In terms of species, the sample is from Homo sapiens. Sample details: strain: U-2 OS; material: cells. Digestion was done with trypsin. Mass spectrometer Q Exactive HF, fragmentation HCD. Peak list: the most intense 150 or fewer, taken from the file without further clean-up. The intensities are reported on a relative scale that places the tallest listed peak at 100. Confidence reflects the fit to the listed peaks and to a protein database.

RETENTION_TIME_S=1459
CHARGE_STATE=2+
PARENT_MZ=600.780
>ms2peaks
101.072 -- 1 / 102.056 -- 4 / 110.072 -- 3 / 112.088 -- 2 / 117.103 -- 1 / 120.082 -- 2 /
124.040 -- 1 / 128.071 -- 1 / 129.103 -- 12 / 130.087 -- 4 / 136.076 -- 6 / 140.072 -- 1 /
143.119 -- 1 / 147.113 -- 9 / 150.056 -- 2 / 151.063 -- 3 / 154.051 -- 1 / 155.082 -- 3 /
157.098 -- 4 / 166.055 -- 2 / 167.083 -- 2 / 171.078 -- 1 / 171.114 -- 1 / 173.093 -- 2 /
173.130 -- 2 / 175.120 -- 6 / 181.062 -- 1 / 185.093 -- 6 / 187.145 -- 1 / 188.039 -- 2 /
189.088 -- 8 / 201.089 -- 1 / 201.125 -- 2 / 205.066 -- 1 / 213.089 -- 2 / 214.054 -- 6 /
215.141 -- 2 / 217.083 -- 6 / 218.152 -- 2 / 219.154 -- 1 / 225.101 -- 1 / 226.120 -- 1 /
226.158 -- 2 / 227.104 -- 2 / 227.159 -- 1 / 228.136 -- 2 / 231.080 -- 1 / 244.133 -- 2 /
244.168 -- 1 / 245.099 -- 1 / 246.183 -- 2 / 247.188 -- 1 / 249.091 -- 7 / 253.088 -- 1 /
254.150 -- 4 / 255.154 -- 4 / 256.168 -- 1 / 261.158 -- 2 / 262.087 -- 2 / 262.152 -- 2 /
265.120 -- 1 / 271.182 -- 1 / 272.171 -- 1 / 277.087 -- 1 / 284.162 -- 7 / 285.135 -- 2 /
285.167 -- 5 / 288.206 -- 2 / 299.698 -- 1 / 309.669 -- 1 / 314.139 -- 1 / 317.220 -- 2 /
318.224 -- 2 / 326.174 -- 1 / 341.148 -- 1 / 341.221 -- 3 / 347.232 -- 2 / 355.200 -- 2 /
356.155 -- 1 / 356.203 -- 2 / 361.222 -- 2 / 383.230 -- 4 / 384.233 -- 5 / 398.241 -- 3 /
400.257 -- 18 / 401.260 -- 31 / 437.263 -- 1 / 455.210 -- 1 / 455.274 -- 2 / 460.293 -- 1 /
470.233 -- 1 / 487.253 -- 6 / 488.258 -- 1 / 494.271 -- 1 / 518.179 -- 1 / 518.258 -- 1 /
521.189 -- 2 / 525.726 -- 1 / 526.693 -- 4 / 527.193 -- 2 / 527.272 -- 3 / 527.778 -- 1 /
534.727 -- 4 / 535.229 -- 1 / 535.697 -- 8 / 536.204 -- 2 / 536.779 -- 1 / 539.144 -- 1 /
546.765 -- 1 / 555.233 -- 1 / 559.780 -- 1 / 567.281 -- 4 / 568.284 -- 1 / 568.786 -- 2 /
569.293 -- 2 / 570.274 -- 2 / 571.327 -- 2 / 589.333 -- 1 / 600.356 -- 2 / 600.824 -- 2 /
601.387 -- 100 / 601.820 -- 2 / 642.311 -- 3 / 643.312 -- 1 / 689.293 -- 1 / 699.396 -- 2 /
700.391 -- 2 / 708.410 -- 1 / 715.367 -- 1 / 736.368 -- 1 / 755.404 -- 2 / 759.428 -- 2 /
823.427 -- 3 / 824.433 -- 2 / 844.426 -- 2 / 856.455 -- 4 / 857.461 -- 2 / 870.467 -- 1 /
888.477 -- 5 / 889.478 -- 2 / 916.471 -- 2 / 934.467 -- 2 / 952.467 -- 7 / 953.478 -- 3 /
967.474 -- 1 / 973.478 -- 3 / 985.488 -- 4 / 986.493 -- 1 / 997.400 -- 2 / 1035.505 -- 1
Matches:
1. TM[Oxidation]EDTLM[Oxidation]TVK	good, 90%
PTMs: oxidation on M2 and oxidation on M7
Elemental formula: C48H85N11O20S2
Theoretical neutral mass: 1199.5414 Da
Bond coverage: 7 of 9
From protein: Arfaptin-2 (ARFIP2, P53365)
Protein positions: 217-226
Species: Homo sapiens
Neutral mass: 1199.545 Da
Stretches of unproven order: T1-M2, T5-L6
Peak labels:
147.113: y1
246.183: y2
347.232: y3
494.271: y4
708.410: y6
823.427: y7
952.467: y8
249.091: b2
129.103: y1-18
130.087: y1-17
589.333: y5-18
759.428: y7-64
888.477: y8-64
934.467: y8-18
1035.505: y9-64
185.093: b2-64
231.080: b2-18
689.293: b6-18
568.786: p-64(2+)
102.056: E immonium
247.188: y2 isotope
569.293: p-64(2+) isotope
824.433: y7 isotope
889.478: y8-64 isotope
953.478: y8 isotope